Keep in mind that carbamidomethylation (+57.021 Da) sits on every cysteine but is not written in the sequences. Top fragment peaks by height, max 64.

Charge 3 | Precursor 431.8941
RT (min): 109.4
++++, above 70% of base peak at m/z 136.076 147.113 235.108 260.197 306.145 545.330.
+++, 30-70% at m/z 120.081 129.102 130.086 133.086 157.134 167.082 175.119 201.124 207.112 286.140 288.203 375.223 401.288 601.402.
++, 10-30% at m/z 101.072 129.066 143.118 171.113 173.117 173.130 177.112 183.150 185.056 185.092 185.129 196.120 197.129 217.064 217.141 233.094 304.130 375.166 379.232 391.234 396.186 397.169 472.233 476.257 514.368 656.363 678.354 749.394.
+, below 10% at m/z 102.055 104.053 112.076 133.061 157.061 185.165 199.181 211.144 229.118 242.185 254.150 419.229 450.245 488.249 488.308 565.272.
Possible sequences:
#1 YAALSDQGLDIK (high, 99%)
Elemental formula: C57H92N14O20
Calculated monoisotopic mass: 1292.6612 Da
Precursor mass error: -0.6 ppm
Backbone bonds with an ion: 8 of 11
Order not fixed by the main ion series: Y1-A2, S5-Q7
Labelled peaks: {"imm(Q)": 101.072, "y1-H2O+": 129.102, "y1-NH3+": 130.086, "imm(Y)": 136.076, "internal-GL-CO": 143.118, "y1+": 147.113, "internal-AL-CO": 157.134, "internal-GL": 171.113, "internal-LS-CO": 173.130, "internal-AL": 185.129, "internal-LS": 201.124, "a2+": 207.112, "internal-LD": 229.118, "b2+": 235.108, "y2-H2O+": 242.185, "y2+": 260.197, "internal-GLD": 286.140, "b3+": 306.145, "y3+": 375.223, "a4+": 391.234, "b4+": 419.229, "b5-H2O+": 488.249, "y4+": 488.308, "y5+": 545.330, "y6-NH3+": 656.363}

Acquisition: Sampled organism(s): Homo sapiens. Sample conditions: material: colorectal tissue, microdissected cells (FFPE); clinical group: normal mucosa. Protease: trypsin. Dissociation method: HCD.